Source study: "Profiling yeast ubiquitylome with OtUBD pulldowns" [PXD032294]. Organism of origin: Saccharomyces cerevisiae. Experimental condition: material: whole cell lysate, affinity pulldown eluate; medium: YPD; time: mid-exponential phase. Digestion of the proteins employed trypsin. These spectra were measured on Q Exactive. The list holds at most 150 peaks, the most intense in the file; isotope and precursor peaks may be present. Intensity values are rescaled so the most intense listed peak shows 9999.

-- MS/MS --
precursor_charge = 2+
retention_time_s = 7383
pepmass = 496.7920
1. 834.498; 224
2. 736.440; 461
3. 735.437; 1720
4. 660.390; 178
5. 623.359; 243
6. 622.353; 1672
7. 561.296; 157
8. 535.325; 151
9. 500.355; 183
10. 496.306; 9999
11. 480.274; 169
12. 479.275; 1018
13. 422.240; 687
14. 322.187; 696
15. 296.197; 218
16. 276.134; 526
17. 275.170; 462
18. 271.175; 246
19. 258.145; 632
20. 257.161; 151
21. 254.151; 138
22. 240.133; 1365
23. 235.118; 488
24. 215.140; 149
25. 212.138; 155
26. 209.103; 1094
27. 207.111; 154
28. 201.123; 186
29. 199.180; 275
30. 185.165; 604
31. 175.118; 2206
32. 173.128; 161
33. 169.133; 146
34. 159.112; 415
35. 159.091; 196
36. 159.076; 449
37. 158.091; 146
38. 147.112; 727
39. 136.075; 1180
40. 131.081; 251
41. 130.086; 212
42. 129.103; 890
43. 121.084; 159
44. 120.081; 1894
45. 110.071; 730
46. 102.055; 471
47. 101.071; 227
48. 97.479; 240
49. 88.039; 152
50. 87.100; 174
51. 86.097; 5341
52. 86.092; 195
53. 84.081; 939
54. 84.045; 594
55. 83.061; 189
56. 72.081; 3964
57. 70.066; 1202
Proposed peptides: {"ASVLSIFQK": "99%"}
Calculated mass: 991.5702 Da
Explained intensity: 51%
Bond coverage: 7 of 8
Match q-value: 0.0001
Protein's organism: Saccharomyces cerevisiae
Precursor neutral mass: 991.569 Da
Peak identities: 147.112 (y1+ +K), 275.170 (y2+ +Q), 422.240 (y3+ +F), 535.325 (y4+ +I), 622.353 (y5+ +S), 735.437 (y6+ +L), 834.498 (y7+ +V), 159.076 (b2+ +AS), 258.145 (b3+ +V), 129.103 (y1-H2O+), 130.086 (y1-NH3+), 257.161 (y2-H2O+), 240.133 (b3-H2O+), 131.081 (a2+), 173.128 (internal LS-CO), 201.123 (internal LS), 276.134 (internal FQ), 72.081 (V immonium), 84.045 (Q-NH3 immonium), 84.081 (K-NH3 immonium), 86.097 (L/I immonium), 101.071 (Q immonium), 120.081 (F immonium), 87.100 (L/I immonium isotope), 121.084 (F immonium isotope), 623.359 (y5+ isotope), 736.440 (y6+ isotope)